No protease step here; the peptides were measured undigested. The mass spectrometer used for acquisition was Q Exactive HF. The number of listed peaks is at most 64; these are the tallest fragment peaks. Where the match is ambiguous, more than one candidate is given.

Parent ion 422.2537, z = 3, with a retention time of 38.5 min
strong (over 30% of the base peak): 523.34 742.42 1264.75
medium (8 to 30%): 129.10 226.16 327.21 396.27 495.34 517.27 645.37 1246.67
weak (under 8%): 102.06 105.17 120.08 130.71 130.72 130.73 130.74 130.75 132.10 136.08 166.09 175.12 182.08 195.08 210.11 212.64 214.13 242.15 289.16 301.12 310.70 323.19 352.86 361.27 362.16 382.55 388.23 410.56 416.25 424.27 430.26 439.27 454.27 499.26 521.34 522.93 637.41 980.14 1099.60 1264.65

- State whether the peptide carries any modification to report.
  No, nothing to report.

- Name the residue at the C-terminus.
  Arginine [R].

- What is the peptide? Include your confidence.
  GRLPVPKEVNR, 99%

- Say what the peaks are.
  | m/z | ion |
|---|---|
| 102.06 | imm(E) |
| 175.12 | y1 |
| 212.64 | b4++ |
| 214.13 | b2 |
| 226.16 | internal-PK |
| 289.16 | y2 |
| 310.70 | b6++ |
| 323.19 | y5++ |
| 327.21 | b3 |
| 388.23 | y3 |
| 396.27 | a4 |
| 416.25 | p-H2O+++ |
| 424.27 | b4 |
| 430.26 | b8-H2O++ |
| 439.27 | b8++ |
| 454.27 | internal-VPKE |
| 495.34 | a5 |
| 499.26 | y4-H2O |
| 517.27 | y4 |
| 523.34 | b5 |
| 645.37 | y5 |
| 742.42 | y6 |
| 1264.75 | p |